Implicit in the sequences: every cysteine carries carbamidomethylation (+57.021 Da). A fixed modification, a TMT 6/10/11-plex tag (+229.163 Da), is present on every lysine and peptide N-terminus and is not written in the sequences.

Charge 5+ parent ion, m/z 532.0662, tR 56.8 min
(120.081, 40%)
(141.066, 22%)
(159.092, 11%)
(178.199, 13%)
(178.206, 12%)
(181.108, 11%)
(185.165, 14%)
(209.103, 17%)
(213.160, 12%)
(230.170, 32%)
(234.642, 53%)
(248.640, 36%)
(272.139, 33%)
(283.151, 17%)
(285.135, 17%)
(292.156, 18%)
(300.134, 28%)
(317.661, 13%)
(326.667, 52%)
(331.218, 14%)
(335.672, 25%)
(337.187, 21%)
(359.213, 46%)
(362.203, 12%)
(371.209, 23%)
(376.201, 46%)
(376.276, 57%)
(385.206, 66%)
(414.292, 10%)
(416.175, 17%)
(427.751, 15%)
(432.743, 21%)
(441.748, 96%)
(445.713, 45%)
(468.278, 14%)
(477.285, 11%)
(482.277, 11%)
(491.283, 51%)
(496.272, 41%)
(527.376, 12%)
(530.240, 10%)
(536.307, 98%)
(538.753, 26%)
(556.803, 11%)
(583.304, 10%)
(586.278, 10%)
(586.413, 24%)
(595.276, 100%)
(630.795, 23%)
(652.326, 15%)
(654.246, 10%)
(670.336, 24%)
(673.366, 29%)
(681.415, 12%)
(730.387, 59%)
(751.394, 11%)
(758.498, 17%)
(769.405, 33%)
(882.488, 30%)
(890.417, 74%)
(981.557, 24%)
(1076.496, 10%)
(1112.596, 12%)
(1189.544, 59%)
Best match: EHSSVLVMFHAP[+15.9949]WCGHCK
Confidence in the match: 75%
Lower-ranked matches: EHSSVLVMFHAPW[+15.9949]CGHCK (confidence 20%)
Protein match: Protein disulfide-isomerase A5 (Pdia5, Q921X9)
Protein positions: 290-307
Protein's organism: Mus musculus
Ion assignments under the best match:
- imm. F, 120.081
- imm. W, 159.092
- int(HA-CO), 181.108
- int(VL-CO), 185.165
- int(HA), 209.103
- int(VL), 213.160
- intact tag, 230.170
- b2++, 248.640
- int(P[+15.9949]W-CO), 272.139
- b3-H2O++, 283.151
- int(FH), 285.135
- b3++, 292.156
- int(P[+15.9949]W), 300.134
- b4-H2O++, 326.667
- a1, 331.218
- b4++, 335.672
- y3++, 337.187
- b1, 359.213
- b5-H2O++, 376.201
- y1, 376.276
- b5++, 385.206
- int(MFH), 416.175
- b6-H2O++, 432.743
- b6++, 441.748
- y5++, 445.713
- a2, 468.278
- b7-H2O++, 482.277
- b7++, 491.283
- b2, 496.272
- y6-NH3++, 530.240
- y2, 536.307
- y6++, 538.753
- b8++, 556.803
- b3, 583.304
- y7++, 595.276
- y8++, 630.795
- b4-H2O, 652.326
- int(P[+15.9949]WCGH), 654.246
- b4, 670.336
- y3, 673.366
- y4, 730.387
- b5-H2O, 751.394
- b5, 769.405
- b6, 882.488
- y5, 890.417
- b7, 981.557
- y6, 1076.496
- b8, 1112.596
- y7, 1189.544

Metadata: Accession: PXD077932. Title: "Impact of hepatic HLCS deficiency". Sample origin: Mus musculus. Recorded for this sample: run type: fraction series; material: liver; genotype: Hlcs floxed; time: 24 h fasted; tmt mix: eGFP-injected control and iCre-injected Hlcs liver knockout; fraction: 11. Cleaved with trypsin. Spectra were acquired by HCD fragmentation; the instrument was Orbitrap Fusion Lumos.